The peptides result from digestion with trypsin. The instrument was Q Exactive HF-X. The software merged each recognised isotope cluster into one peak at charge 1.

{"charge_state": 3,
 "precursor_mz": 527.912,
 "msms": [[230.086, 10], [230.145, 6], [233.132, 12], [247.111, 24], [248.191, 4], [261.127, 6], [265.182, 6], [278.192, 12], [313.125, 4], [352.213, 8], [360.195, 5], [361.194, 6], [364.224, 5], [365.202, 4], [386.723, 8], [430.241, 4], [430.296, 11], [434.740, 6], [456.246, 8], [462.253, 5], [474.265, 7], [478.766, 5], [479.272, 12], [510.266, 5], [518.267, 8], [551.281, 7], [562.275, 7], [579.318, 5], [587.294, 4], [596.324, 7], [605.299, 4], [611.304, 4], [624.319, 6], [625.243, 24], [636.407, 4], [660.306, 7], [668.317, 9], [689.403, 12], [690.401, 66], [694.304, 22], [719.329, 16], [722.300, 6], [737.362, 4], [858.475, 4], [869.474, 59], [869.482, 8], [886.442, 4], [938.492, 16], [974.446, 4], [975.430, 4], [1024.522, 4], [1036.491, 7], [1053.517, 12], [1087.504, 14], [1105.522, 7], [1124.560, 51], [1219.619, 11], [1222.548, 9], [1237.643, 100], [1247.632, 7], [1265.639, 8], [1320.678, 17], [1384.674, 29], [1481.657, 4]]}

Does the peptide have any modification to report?
Yes. Mods: oxidation on M2, phosphorylation on S6, a heavy SILAC label on R8 and a SILAC label on K13.

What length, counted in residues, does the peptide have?
A total of 13 residues.

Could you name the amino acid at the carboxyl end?
Lysine (K)

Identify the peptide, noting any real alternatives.
VM(ox)LADS(ph)PR(+6)EESNK(+4) 98%

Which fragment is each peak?
* 1237.643 = y11-H3PO4
* 869.474 = y7
* 1124.560 = y10-H3PO4
* 1384.674 = y12-H3PO4
* 247.111 = b2
* 938.492 = y8-H3PO4
* 233.132 = int(M(ox)L-CO)
* 1053.517 = y9-H3PO4
* 668.317 = y11^2
* 1222.548 = y10
* 352.213 = y3
* 518.267 = int(PR(+6)EE)
* 261.127 = int(M(ox)L)
* 265.182 = y2
* 360.195 = b3
* 605.299 = int(PR(+6)EES)

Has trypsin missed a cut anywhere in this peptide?
No missed cleavages.